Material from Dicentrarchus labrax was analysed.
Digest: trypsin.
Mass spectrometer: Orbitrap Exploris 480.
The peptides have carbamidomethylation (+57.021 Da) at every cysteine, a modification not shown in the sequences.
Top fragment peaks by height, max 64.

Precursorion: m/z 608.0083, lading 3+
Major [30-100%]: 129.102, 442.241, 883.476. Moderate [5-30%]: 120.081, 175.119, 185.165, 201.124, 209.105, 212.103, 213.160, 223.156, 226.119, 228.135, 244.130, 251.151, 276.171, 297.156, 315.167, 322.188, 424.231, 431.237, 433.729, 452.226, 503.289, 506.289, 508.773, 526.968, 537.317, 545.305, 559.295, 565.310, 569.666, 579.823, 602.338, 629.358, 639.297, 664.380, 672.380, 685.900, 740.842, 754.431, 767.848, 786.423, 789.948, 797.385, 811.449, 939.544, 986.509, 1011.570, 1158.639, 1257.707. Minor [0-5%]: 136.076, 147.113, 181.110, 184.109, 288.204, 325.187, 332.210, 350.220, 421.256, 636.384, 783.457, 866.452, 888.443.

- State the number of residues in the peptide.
  Residues: 15.

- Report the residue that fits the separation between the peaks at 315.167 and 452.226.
  They sit 137.059 apart, and that matches histidine (H) (residue mass 137.059).

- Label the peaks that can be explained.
  883.476 [y7] | 442.241 [y7^2+] | 685.900 [y11^2+] | 503.289 [y12^3+] | 559.295 [y4] | 754.431 [y12^2+] | 209.105 [int AH] | 629.358 [y10^2+] | 672.380 [y5] | 276.171 [int FK] | 452.226 [b4] | 786.423 [y6] | 506.289 [y8^2+] | 565.310 [b5] | 569.666 [y14^3+] | 789.948 [y13^2+] | 175.119 [y1] | 223.156 [int HI-CO] | 1257.707 [y10] | 251.151 [int HI] | 811.449 [b7] | 1158.639 [y9] | 226.119 [b2-H2O] | 322.188 [int AHI] | 664.380 [b6] | 602.338 [p-NH3^3+] | 526.968 [y13^3+] | 297.156 [b3-H2O] | 431.237 [y3] | 424.231 [a4] | 315.167 [b3] | 244.130 [b2] | 1011.570 [y8] | 212.103 [int PN] | 579.823 [y9^2+] | 537.317 [a5] | 228.135 [int NL] | 120.081 [immonium F] | 939.544 [b8] | 433.729 [y7-NH3^2+] | 213.160 [int IV] | 185.165 [int IV-CO] | 866.452 [y7-NH3] | 421.256 [int AHIV] | 350.220 [int HIV] | 783.457 [a7] | 181.110 [int AH-CO] | 184.109 [int PN-CO] | 636.384 [a6] | 325.187 [int PNL]

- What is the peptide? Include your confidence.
  1. DKAHIVFKPNLQQQR: 0.99